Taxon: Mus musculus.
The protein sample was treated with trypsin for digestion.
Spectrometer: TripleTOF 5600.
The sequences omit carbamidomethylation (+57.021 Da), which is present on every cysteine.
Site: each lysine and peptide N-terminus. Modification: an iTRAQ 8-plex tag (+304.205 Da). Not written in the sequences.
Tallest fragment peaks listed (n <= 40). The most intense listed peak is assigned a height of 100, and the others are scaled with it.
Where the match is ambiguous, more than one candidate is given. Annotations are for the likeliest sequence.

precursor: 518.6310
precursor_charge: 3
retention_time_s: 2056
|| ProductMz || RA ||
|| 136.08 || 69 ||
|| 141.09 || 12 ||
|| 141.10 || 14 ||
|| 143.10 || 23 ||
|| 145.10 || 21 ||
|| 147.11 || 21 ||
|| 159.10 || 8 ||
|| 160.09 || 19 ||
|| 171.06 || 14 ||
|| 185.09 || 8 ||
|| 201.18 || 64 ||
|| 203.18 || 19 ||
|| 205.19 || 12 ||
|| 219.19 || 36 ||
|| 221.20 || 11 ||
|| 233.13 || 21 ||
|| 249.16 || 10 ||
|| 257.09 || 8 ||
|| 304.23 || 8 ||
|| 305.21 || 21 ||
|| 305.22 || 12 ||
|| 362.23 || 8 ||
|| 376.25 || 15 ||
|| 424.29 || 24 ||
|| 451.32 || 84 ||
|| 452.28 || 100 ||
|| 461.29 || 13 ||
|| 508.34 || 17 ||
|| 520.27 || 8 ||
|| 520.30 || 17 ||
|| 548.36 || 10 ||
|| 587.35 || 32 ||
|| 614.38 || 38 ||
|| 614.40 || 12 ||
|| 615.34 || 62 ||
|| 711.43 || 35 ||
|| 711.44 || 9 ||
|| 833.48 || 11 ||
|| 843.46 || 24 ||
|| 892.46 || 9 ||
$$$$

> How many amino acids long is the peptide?
The peptide is 7 residues long.

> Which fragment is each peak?
  451.32 y1
  614.38 y2
  711.43 y3
  452.28 b1
  615.34 b2
  843.46 b4
  424.29 a1
  587.35 a2
  136.08 imm Y
  305.21 whole tag

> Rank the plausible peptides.
FYIDPYK
Certainty: secure
Not ruled out: none